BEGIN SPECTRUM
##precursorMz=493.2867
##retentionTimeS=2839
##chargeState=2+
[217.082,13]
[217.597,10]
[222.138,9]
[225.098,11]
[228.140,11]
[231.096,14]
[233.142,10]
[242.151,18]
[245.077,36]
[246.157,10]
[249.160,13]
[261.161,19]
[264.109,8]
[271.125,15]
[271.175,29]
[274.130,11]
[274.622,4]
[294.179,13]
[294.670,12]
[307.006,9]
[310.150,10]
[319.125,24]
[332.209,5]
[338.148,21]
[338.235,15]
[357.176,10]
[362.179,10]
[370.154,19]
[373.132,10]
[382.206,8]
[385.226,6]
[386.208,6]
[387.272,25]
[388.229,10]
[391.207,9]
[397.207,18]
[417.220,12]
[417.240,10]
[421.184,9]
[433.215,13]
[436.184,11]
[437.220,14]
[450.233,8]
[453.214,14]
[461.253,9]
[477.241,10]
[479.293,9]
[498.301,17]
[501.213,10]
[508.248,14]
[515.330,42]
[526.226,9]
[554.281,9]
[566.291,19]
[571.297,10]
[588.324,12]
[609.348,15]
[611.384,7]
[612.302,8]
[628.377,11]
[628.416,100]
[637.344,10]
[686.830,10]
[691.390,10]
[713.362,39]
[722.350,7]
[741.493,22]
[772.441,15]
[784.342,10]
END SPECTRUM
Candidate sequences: {"DELLQVIR": 0.98}
Calculated mass: 984.5604 Da
Mass error: -1.6 ppm
Matched intensity: 29%
Cleavages seen: 4 of 7
Observed mass: 984.559 Da
Stretches of unproven order: D1-E2, V6-R8
Matched peaks: y3 (387.272), y4 (515.330), y5 (628.416), y6 (741.493), b2 (245.077), y2-NH3 (271.175), y4-NH3 (498.301), y5-NH3 (611.384), a2 (217.082)

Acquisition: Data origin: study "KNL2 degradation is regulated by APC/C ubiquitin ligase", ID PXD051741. Species of origin: Arabidopsis thaliana. Sample details: extract: IgG bead affinity purification, in-gel tryptic digest. Digested with trypsin. Data were collected on maXis.